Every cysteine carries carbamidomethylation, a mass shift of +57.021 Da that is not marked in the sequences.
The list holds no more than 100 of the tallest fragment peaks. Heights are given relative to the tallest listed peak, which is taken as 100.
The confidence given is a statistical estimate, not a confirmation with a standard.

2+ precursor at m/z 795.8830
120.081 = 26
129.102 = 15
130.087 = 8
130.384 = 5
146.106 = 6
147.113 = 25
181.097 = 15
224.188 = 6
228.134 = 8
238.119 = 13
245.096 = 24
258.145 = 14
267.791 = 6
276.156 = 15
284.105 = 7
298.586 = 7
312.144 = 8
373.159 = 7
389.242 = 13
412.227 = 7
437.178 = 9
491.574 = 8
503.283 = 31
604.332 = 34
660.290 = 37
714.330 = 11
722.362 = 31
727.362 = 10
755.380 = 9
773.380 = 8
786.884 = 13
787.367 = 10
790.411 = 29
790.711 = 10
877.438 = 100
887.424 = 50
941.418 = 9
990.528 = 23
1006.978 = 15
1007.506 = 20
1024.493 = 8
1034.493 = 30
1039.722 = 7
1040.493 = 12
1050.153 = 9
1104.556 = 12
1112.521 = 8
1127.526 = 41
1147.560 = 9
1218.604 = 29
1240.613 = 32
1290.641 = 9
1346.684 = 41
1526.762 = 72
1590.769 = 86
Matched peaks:
| m/z | ion |
|---|---|
| 147.113 | y1 +K |
| 276.156 | y2 +E |
| 389.242 | y3 +L |
| 503.283 | y4 +N |
| 604.332 | y5 +T |
| 790.411 | y6 +W |
| 877.438 | y7 +S |
| 990.528 | y8 +I |
| 1104.556 | y9 +N |
| 1218.604 | y10 +N |
| 1346.684 | y12 +GA |
| 722.362 | y13++ +P |
| 245.096 | b2 +M(ox)P |
| 373.159 | b4 +GA |
| 714.330 | b7 +NNI |
| 129.102 | y1-H2O |
| 130.087 | y1-NH3 |
| 258.145 | y2-H2O |
| 773.380 | y6-NH3 |
| 181.097 | b2-CH4SO |
| 238.119 | b3-CH4SO |
| 284.105 | b3-H2O |
| 786.884 | precursor-H2O++ |
| 787.367 | precursor-NH3++ |
| 1590.769 | precursor |
| 228.134 | int(NI) |
Sequence: M(ox)PGANNISWTNLEK
ID confidence: near certain
Close rivals: n/a
Formula: C68H107N19O23S
Monoisotopic mass: 1589.7508 Da
Error: +0.4 ppm
Intensity explained: 56%
Bonds covered: 12 of 13
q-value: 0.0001
Protein match: Epimerase family protein SDR39U1 isoform X1 (LOC113496065, A0A7E5VRH2)
Position in protein: 41-54
Protein's organism: Trichoplusia ni

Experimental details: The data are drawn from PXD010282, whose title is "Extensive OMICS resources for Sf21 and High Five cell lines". Species in the dataset: Spodoptera frugiperda and Trichoplusia ni. The sample: strain: High Five; material: cells; extract: tryptic peptides, high pH reversed-phase prefractionated; method: MaxQuant Andromeda peak list, HCD FTMS. The proteins underwent trypsin digestion. The software merged each recognised isotope cluster into one peak at charge 1.